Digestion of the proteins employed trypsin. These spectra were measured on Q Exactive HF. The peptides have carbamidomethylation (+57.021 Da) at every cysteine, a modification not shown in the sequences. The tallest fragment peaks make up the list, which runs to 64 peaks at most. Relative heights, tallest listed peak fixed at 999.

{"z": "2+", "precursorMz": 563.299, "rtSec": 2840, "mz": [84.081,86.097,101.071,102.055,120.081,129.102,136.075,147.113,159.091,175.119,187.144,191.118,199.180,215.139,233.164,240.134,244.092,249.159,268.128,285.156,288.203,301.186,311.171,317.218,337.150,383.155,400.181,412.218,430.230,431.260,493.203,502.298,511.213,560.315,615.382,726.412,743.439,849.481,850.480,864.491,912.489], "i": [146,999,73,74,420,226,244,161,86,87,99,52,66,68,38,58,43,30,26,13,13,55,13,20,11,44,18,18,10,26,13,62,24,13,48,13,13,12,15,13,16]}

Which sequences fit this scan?
1. [Gln->pyro-Glu]-QGVDQLANAVK (prob. 99%)

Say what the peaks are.
86.097 = imm L/I, 129.102 = y1-18, 147.113 = y1, 84.081 = imm K-17, 101.071 = imm Q, 502.298 = y5, 240.134 = a3, 615.382 = y6, 383.155 = b4, 244.092 = internal DQ, 268.128 = b3, 431.260 = y4, 511.213 = b5, 317.218 = y3, 400.181 = internal GVDQ, 743.439 = y7, 726.412 = y7-17, 493.203 = b5-18, 285.156 = internal NAV